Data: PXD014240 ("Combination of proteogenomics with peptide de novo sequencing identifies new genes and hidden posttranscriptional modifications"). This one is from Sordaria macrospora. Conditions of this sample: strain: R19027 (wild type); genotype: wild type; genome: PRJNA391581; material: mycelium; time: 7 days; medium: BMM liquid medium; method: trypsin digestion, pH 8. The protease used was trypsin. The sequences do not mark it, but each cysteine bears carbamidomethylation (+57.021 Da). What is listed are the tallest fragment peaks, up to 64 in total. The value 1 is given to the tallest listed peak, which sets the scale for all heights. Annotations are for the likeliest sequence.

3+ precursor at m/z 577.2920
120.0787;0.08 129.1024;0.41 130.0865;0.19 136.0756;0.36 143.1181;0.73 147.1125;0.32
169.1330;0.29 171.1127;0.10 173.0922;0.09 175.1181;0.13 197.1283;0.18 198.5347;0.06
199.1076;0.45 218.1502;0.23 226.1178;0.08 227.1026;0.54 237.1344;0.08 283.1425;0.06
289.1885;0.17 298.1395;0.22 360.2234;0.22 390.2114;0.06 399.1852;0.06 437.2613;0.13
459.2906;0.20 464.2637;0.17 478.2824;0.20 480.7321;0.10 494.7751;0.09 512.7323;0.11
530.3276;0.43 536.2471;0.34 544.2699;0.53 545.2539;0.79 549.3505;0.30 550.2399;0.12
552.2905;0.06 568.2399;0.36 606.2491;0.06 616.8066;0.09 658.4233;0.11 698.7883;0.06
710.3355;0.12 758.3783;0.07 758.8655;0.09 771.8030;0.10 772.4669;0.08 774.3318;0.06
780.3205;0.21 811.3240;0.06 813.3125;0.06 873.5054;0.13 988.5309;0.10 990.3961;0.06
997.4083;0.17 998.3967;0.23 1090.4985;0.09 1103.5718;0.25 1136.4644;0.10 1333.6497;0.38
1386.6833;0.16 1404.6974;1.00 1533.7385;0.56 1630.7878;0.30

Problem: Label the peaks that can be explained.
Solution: y1-H2O (129.1024); y1-NH3 (130.0865); int. AV-CO (143.1181); y1 (147.1125); a2 (169.1330); int. AV (171.1127); int. AT (173.0922); b2 (197.1283); int. PE-CO (199.1076); y2 (218.1502); int. PE (227.1026); y3 (289.1885); int. PEA (298.1395); y4 (360.2234); int. PEAT (399.1852); y9++ (437.2613); y5 (459.2906); y10++ (494.7751); y6 (530.3276); y16+++ (544.2699); y11++ (552.2905); y12++ (616.8066); y7 (658.4233); y15-H2O++ (758.3783); y15-NH3++ (758.8655); y8 (772.4669); y9 (873.5054); y10 (988.5309); y11 (1103.5718); y13 (1333.6497); y14-H2O (1386.6833); y14 (1404.6974); y15 (1533.7385); y16 (1630.7878)

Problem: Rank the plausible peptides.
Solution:
#1 VPEATEDDTNKAVAAAK (almost certain)